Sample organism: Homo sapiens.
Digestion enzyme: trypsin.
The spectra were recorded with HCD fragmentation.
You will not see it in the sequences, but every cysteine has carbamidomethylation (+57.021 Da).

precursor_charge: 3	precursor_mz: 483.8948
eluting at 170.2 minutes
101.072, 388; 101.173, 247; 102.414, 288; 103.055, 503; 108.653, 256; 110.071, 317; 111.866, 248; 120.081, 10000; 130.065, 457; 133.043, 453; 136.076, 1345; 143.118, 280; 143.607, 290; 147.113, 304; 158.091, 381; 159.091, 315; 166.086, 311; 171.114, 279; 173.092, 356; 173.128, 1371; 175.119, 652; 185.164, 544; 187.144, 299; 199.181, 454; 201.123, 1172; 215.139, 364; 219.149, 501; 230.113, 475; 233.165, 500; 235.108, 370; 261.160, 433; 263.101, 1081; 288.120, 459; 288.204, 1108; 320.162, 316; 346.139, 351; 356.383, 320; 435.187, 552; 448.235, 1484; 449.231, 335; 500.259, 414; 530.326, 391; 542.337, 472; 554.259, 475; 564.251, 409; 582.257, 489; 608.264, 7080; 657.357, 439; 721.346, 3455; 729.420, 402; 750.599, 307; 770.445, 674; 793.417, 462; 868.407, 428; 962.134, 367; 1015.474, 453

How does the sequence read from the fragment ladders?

The precursor has m/z 483.8948 and charge 3+, which gives a neutral mass of 1448.663 Da.

y series from the C-terminal end, starting value H2O + H+ (19.018):
y1 175.119: +156.101 = R
y2 288.204: +113.085 = L/I
y3 448.235: +160.031 = C(+57.02)
y4 608.264: +160.029 = C(+57.02)
y5 721.346: +113.082 = L/I
y6 868.407: +147.061 = F
y7 1015.474: +147.067 = F
From the last y ion to the intact peptide (MH+): 434.20 = a gap (residues unknown)

b ions, from the N-terminus, starting at a proton (1.007):
b2 263.101: +262.094 = possibly D + F, or M + M (order not shown)
b4 435.187: +172.086 = possibly A + T (order not shown)
b5 582.257: +147.070 = F

These singly charged ions give only part of the sequence: [262.094][172.086]FFLCCLR. L stands for leucine or isoleucine, which have the same mass.

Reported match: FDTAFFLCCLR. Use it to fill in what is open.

262.094: FD, 262.095 by calculation
172.086: TA, 172.085 by calculation
Peptide mass: 1448.658 Da (calculated).

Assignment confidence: 99%
Peak annotations:
  120.081 F immonium
  133.043 C(cam) immonium
  158.091 y1-NH3+
  173.092 int(TA)
  175.119 y1+
  233.165 int(FL-CO)
  235.108 a2+
  261.160 int(FL)
  263.101 b2+
  288.120 int(DTA)
  288.204 y2+
  320.162 int(TAF)
  346.139 b3-H2O+
  435.187 b4+
  448.235 y3+
  554.259 a5+
  564.251 b5-H2O+
  582.257 b5+
  608.264 y4+
  721.346 y5+
  868.407 y6+
  1015.474 y7+